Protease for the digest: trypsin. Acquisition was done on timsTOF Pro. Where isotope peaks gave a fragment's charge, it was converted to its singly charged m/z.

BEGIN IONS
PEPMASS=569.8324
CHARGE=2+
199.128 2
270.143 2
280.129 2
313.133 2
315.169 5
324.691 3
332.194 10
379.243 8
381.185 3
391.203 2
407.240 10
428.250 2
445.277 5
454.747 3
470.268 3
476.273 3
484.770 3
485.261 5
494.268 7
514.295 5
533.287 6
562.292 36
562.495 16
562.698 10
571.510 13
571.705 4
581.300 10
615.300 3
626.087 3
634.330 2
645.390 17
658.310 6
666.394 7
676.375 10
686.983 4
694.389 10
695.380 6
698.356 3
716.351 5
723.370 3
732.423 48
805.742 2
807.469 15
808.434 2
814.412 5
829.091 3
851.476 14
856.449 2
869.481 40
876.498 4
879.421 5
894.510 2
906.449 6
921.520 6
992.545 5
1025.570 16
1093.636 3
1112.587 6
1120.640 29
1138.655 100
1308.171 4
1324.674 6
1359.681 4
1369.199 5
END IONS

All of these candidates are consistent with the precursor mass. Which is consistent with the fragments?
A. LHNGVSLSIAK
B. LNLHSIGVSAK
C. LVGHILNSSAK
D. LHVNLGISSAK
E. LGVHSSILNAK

E

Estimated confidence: 99%
Peaks accounted for: [(315.169, "y3-NH3"), (332.194, "y3"), (379.243, "a4"), (381.185, "internal GVHS"), (407.240, "b4"), (428.250, "y4-NH3"), (445.277, "y4"), (476.273, "y9-NH3²⁺"), (484.770, "y9²⁺"), (494.268, "b5"), (581.300, "b6"), (645.390, "y6"), (666.394, "a7"), (676.375, "b7-H2O"), (694.389, "b7"), (732.423, "y7"), (807.469, "b8"), (851.476, "y8-H2O"), (869.481, "y8"), (921.520, "b9"), (992.545, "b10"), (1025.570, "y10"), (1138.655, "prec")]